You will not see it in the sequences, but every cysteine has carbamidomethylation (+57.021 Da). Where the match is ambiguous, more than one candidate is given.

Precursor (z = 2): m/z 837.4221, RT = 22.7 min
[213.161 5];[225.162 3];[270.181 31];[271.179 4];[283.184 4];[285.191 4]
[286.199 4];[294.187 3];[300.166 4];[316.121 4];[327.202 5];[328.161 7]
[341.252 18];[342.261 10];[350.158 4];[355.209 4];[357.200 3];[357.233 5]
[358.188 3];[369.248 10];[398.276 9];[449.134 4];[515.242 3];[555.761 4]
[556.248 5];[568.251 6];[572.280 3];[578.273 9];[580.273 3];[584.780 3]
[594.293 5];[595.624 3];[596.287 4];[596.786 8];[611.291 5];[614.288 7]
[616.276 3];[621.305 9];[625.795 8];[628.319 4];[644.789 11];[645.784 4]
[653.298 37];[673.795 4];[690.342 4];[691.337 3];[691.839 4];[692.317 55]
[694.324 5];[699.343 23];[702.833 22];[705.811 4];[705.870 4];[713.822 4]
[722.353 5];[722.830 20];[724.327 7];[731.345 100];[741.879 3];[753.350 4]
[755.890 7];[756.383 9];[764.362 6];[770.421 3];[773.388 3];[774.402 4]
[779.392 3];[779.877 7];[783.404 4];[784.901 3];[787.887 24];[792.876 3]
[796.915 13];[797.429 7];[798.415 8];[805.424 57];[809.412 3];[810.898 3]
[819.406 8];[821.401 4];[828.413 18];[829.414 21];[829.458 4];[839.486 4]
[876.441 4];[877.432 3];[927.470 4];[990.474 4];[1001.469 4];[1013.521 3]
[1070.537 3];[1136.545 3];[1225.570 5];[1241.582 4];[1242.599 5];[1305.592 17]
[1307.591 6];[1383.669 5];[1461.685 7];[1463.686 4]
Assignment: VIGVGGGGSNAINHM[+15.9949]FK (0.90); else VIGVGGGGSNAINHMYK (0.10)
The fragments do not clearly separate these candidates.
Mods: oxidation on M15
Monoisotopic mass: 1672.8355 Da
Mass error: -3.5 ppm
Matched intensity: 62%
Backbone bonds with an ion: 11 of 16
Source protein: Cell division protein FtsZ (ftsZ, A0A444W1P9)
Stretches of unproven order: G7-S9, A11-I12, H14-M15
Peak labels for the first candidate: 294.187: y2, 578.273: y4, 692.317: y5, 876.441: y7, 990.474: y8, 596.287: y11^2+, 1305.592: y13, 653.298: y13^2+, 702.833: y14^2+, 1461.685: y15, 731.345: y15^2+, 787.887: y16^2+, 213.161: b2, 270.181: b3, 369.248: b4, 798.415: b10, 764.362: b16^2+, 628.319: y5-CH4SO, 1070.537: y10-CH4SO, 616.276: y12-NH3^2+, 621.305: y13-CH4SO^2+, 644.789: y13-NH3^2+, 694.324: y14-NH3^2+, 699.343: y15-CH4SO^2+, 722.353: y15-H2O^2+, 722.830: y15-NH3^2+, 755.890: y16-CH4SO^2+, 779.392: y16-NH3^2+, 341.252: a4, 805.424: precursor-CH4SO^2+, 828.413: precursor-H2O^2+, 316.121: internal GGSN, 327.202: internal IGVG

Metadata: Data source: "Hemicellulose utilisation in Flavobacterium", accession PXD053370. Source species: Flavobacterium sp. F52. Experimental condition: material: whole cells; medium: minimal A medium with glucose. Proteolytic enzyme: trypsin. Spectrometer: Orbitrap Fusion.